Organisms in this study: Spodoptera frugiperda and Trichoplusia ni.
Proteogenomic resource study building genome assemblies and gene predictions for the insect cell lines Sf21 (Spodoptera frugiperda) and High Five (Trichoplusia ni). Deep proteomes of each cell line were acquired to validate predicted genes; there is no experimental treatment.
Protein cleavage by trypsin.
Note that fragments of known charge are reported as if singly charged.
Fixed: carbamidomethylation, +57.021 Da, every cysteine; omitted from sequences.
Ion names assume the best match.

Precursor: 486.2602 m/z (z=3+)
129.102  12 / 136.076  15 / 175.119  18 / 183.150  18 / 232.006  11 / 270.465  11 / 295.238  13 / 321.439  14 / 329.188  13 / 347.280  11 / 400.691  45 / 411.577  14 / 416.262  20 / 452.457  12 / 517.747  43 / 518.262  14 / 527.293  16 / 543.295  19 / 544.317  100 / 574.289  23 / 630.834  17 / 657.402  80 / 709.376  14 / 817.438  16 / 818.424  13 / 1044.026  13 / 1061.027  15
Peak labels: 175.119 = y1, 400.691 = b6^2+, 416.262 = y3, 527.293 = y4-NH3, 543.295 = b4, 544.317 = y4, 657.402 = y5, 817.438 = y6
Candidate peptides:
1. RKEEPCIQQIR - 99%
Mods: only the fixed ones | Chemical formula: C60H105N21O19S | Calculated monoisotopic mass: 1455.7616 Da | Matched intensity: 51% | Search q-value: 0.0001 | Neutral mass: 1455.759 Da | Residues whose order the peaks leave open: R1-E4, Q9-I10